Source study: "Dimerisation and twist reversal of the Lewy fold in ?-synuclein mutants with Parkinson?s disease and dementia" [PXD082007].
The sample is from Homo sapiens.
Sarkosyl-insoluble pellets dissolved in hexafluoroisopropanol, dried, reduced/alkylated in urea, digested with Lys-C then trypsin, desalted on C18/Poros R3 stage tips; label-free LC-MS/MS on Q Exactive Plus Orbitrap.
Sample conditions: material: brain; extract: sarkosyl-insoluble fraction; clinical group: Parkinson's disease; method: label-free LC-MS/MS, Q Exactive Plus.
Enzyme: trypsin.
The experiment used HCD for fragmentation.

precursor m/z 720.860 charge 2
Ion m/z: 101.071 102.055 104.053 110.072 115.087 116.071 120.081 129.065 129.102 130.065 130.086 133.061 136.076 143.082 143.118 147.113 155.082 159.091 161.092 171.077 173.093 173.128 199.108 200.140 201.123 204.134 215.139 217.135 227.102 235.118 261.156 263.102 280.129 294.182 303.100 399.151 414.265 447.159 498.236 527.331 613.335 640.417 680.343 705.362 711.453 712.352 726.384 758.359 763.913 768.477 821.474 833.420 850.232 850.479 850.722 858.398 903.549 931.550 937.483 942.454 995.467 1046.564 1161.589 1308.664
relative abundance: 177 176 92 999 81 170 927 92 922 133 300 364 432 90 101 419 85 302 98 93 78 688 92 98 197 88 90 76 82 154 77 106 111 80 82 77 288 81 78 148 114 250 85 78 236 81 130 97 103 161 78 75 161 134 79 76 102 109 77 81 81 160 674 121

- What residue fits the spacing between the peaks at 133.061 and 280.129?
  The difference is 147.068, which corresponds to phenylalanine (F), residue mass 147.068.

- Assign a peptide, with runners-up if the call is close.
  SGRLLLAGYDDFN - firm

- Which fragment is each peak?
  120.081: Imm-F | 133.061: y1 | 136.076: Imm-Y | 263.102: y2-NH3 | 280.129: y2 | 527.331: b5 | 640.417: b6 | 711.453: b7 | 712.352: precursor-NH3++ | 768.477: b8 | 903.549: a9 | 931.550: b9 | 1046.564: b10 | 1161.589: b11 | 1308.664: b12

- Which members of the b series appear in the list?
  b5, b6, b7, b8, b9, b10, b11 and b12.